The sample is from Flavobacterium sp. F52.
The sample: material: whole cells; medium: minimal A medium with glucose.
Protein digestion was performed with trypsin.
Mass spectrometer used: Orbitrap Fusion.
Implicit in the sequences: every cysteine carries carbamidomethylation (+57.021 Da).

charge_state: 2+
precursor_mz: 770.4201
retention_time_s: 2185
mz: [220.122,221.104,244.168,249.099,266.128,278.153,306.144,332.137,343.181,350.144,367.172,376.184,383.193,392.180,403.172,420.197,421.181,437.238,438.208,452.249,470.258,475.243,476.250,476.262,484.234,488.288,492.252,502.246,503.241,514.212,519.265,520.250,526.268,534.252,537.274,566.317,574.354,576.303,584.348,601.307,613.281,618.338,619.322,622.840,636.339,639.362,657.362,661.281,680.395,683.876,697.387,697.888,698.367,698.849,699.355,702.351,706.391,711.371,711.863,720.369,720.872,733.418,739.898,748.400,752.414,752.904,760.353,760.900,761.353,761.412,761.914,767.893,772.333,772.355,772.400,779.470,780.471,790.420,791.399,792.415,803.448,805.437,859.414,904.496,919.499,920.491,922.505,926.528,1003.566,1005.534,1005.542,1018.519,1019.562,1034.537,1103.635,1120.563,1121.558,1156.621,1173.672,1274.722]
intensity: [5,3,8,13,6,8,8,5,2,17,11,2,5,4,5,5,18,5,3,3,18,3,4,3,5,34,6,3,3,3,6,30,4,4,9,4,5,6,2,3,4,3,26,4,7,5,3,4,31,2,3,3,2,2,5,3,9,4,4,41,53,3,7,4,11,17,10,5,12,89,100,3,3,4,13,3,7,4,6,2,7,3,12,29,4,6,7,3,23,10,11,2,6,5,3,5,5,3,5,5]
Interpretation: QHTAVVTAIMPLMK
Posterior probability: 99%
Other possibilities: none in contention
Formula: C68H118N18O18S2 | Matched intensity: 55% | Bonds covered: 10 of 13 | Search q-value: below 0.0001 | Protein: Ketol-acid reductoisomerase (NADP(+)) (ilvC, A0A444VYI4) | Protein positions: 110-123 | Neutral mass: 1538.826 Da | Stretches of unproven order: A8-I9, P11-L12, M13-K14
Annotation: b2-NH3 (249.10), b2 (266.13), y2 (278.15), b3-NH3 (350.14), b3 (367.17), b4-H2O (420.20), b4-NH3 (421.18), b4 (438.21), b9-H2O^2 (452.25), y4 (488.29), b5-H2O (519.27), b5-NH3 (520.25), b5 (537.27), b6-H2O (618.34), y5 (619.32), b12-H2O^2 (622.84), b6 (636.34), y13-H2O^2 (697.39), y13-NH3^2 (697.89), y13^2 (706.39), b7-NH3 (720.37), parent-H2O^2 (761.41), parent-NH3^2 (761.91), b8-H2O (790.42), b8-NH3 (791.40), y7 (803.45), y8 (904.50), y9 (1003.57), b10-H2O (1034.54), y11 (1173.67), y12 (1274.72)
Likely co-fragmented peptide: AAYLDSGTWATAAIK/2 at m/z 769.89, with b3 (306.14), b5 (534.25), y6 (574.35), y10 (1005.53), y11 (1120.56)